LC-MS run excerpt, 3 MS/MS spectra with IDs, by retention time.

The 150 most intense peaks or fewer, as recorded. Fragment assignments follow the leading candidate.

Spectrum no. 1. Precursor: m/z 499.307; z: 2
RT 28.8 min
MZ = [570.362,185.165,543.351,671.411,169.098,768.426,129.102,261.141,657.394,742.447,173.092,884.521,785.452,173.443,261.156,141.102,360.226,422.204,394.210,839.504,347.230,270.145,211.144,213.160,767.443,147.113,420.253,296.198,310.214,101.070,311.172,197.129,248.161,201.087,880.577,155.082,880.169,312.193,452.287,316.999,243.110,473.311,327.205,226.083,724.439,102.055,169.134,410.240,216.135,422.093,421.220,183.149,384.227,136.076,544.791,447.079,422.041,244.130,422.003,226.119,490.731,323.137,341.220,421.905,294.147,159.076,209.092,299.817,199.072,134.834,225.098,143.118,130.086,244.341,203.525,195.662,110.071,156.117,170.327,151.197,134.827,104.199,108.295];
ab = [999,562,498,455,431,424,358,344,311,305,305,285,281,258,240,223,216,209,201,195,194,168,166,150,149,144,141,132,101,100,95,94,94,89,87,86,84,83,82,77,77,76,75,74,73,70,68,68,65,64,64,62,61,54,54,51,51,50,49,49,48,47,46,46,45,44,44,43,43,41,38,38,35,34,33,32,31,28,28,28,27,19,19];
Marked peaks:
147.113	y1
248.161	y2
347.230	y3
543.351	y5
657.394	y6
785.452	y7
884.521	y8
213.160	b2
341.220	b3
129.102	y1-H2O
130.086	y1-NH3
767.443	y7-H2O
768.426	y7-NH3
384.227	y7-H2O(2+)
185.165	a2
296.198	internal PVV
311.172	internal NPV
410.240	internal NPVV
101.070	immonium Q
Match: IVQNPVVTK [high]
Bonds covered: 7 of 8
Precursor neutral mass: 996.599 Da
Probable co-eluting peptide: SAPATPLVNK/2 at m/z 499.29, with b2 159.076, y2 261.156, y3 360.226, y4 473.311, y5 570.362, y6 671.411, y7 742.447, y8 839.504

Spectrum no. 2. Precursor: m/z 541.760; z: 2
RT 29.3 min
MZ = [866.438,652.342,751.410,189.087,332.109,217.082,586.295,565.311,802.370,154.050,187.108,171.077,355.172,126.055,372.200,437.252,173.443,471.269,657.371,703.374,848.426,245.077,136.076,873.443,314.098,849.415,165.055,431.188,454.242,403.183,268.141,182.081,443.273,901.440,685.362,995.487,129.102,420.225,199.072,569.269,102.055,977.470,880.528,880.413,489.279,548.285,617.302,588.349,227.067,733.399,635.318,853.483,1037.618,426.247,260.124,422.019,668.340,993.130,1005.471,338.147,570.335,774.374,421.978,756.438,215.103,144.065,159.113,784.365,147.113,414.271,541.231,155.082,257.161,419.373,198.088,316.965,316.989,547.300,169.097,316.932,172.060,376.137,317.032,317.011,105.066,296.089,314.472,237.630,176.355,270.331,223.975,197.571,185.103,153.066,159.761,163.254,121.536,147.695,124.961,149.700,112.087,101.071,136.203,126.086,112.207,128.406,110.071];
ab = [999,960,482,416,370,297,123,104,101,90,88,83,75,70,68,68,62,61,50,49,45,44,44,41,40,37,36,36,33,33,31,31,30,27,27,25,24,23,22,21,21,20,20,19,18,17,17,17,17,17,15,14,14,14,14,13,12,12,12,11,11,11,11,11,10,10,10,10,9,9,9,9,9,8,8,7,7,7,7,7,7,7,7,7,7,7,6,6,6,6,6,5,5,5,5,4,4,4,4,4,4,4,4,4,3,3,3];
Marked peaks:
182.081	y1
437.252	y3
565.311	y4
652.342	y5
751.410	y6
866.438	y7
995.487	y8
217.082	b2
332.109	b3
802.370	b7
901.440	b8
420.225	y3-NH3
547.300	y4-H2O
548.285	y4-NH3
635.318	y5-NH3
733.399	y6-H2O
848.426	y7-H2O
849.415	y7-NH3
977.470	y8-H2O
199.072	b2-H2O
314.098	b3-H2O
784.365	b7-H2O
189.087	a2
774.374	a7
873.443	a8
159.113	internal VS-CO
169.097	internal VS-H2O
187.108	internal VS
215.103	internal DV
227.067	internal ED-H2O
245.077	internal ED
372.200	internal SQR
471.269	internal VSQR
101.071	immonium Q
102.055	immonium E
112.087	immonium R-NH3
136.076	immonium Y
Match: SEDVSQRVY [high]
Bonds covered: 8 of 8
Precursor neutral mass: 1081.505 Da

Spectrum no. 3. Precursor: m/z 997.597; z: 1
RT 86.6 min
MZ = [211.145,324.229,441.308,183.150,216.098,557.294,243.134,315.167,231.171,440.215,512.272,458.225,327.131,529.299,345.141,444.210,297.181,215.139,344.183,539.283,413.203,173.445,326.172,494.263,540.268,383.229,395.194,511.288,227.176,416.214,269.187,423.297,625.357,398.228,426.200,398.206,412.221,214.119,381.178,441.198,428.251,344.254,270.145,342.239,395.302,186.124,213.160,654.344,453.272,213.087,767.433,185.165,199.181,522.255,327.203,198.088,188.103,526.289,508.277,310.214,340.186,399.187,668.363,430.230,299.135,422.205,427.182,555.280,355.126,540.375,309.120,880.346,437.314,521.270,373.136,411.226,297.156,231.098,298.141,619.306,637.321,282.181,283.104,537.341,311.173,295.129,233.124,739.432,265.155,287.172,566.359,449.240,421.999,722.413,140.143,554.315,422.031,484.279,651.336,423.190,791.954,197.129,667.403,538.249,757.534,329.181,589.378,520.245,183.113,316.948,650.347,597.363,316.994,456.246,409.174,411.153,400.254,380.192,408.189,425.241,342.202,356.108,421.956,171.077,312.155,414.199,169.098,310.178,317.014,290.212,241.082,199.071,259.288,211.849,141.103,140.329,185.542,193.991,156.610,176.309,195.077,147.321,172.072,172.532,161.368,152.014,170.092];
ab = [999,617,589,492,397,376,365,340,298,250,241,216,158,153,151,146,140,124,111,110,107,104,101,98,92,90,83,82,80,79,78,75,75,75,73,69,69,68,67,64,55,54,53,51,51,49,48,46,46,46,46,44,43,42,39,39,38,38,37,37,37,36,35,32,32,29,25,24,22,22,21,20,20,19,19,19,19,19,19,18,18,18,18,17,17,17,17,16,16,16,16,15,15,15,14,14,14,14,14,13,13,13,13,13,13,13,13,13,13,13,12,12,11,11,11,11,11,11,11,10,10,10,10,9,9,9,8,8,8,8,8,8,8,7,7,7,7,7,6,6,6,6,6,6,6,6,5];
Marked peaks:
231.171	y2
344.254	y3
441.308	y4
540.375	y5
243.134	b2
344.183	b3
458.225	b4
557.294	b5
654.344	b6
767.433	b7
213.160	y2-H2O
423.297	y4-H2O
440.215	b4-H2O
441.198	b4-NH3
539.283	b5-H2O
540.268	b5-NH3
637.321	b6-NH3
215.139	a2
430.230	a4
529.299	a5
739.432	a7
297.156	internal TNV-H2O
310.214	internal VPL
311.173	internal NVP
315.167	internal TNV
324.229	internal PLL
327.131	internal ETN-H2O
345.141	internal ETN
412.221	internal TNVP
444.210	internal ETNV
Match: LETNVPLLV [high]
Bonds covered: 6 of 8
Precursor neutral mass: 996.590 Da

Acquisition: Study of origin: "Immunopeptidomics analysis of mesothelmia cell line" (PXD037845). The biological source of the sample is Homo sapiens. The peptides went into the measurement without being digested by a protease. The mass spectrometer was Orbitrap Fusion.